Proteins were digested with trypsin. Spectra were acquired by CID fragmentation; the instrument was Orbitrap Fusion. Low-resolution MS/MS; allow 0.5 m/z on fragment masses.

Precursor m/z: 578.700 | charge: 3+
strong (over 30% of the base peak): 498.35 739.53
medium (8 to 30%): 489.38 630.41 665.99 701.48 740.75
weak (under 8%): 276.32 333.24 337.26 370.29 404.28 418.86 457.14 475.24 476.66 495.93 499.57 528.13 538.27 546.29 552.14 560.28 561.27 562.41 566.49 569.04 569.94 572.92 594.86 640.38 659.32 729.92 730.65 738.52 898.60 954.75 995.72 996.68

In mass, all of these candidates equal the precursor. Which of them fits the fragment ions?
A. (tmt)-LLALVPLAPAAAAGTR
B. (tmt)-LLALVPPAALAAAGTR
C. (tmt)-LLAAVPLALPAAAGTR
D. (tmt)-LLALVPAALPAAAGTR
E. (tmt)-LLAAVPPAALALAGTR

B, that is, (tmt)-LLALVPPAALAAAGTR.

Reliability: very strong, 99%
Peak assignments:
498.35	y11(2+)
739.53	b5
665.99	b12(2+)
701.48	b13(2+)
630.41	b11(2+)
489.38	y11-H2O(2+)
995.72	y11
333.24	y3
729.92	b14(2+)
475.24	y5
370.29	b5(2+)
594.86	b10(2+)
898.60	y10
404.28	y4
546.29	y6
418.86	b6(2+)
996.68	y11 M+1